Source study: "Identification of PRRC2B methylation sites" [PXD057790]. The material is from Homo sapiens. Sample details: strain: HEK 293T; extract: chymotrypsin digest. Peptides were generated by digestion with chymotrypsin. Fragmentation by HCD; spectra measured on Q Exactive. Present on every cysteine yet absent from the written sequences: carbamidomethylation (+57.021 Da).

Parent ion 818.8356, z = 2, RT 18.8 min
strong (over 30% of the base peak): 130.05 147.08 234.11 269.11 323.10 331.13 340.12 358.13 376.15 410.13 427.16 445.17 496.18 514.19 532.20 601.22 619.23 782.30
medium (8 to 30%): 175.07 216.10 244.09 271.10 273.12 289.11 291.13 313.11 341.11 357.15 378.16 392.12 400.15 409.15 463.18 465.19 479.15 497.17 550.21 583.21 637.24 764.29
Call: NNQGQQQNMESSGSQ
Posterior probability: 90%
Molecular formula: C60H97N23O29S
Monoisotopic mass: 1635.6543 Da
Mass error: +1.4 ppm
Intensity explained: 29%
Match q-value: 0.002
Organism: Homo sapiens
Cleavage: one end was not made by the enzyme
Peak identities:
  147.08 y1
  234.11 y2
  291.13 y3
  378.16 y4
  465.19 y5
  357.15 b3
  130.05 y1-NH3
  216.10 y2-H2O
  273.12 y3-H2O
  340.12 b3-NH3